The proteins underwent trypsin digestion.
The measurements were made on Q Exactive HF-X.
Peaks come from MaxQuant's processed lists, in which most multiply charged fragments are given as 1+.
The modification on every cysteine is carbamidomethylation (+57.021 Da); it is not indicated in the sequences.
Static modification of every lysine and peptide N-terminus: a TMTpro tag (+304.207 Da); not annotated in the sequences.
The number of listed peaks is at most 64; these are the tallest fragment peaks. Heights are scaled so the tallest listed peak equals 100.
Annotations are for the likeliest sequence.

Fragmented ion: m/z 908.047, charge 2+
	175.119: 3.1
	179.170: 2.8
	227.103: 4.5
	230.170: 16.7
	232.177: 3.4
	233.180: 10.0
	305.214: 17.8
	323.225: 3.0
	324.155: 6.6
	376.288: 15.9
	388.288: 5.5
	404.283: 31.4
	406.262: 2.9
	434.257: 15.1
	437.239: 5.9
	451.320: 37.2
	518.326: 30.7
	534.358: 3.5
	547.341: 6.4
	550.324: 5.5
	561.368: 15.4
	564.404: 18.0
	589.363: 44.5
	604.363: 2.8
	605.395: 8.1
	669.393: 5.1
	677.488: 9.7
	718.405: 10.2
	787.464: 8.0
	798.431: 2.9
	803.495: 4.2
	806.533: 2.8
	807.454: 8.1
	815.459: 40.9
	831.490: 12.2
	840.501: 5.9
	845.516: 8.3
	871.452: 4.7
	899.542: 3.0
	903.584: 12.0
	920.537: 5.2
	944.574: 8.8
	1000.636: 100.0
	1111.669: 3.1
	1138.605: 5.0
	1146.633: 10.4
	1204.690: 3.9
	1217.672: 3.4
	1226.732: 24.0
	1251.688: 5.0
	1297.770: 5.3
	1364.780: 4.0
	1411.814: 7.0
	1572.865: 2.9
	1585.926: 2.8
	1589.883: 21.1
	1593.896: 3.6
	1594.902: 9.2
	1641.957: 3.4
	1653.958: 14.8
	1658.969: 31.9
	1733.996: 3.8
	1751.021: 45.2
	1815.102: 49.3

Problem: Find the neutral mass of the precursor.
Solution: It comes to 1814.079 Da, via (m/z − 1.00728) × 2.

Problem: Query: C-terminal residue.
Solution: Lysine (K).

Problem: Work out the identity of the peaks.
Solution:
y_1 451.320
y_2 564.404
y_3 677.488
y_4 806.533
y_5 903.584
y_6 1000.636
y_8 1226.732
y_9 1297.770
y_10 1411.814
b_1 404.283
b_2 518.326
b_3 589.363
b_5 815.459
b_8 1138.605
b_9 1251.688
b_10 1364.780
y_7-H2O 1111.669
b_4-NH3 669.393
b_5-NH3 798.431
a_1 376.288
a_3 561.368
a_5 787.464
parent-NH3++ 899.542
internal PE 227.103
internal PEP 324.155
internal PPEI 437.239
internal PPEIL 550.324
cleaved tag 305.214

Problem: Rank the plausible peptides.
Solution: VNAPEPPEILK [99%]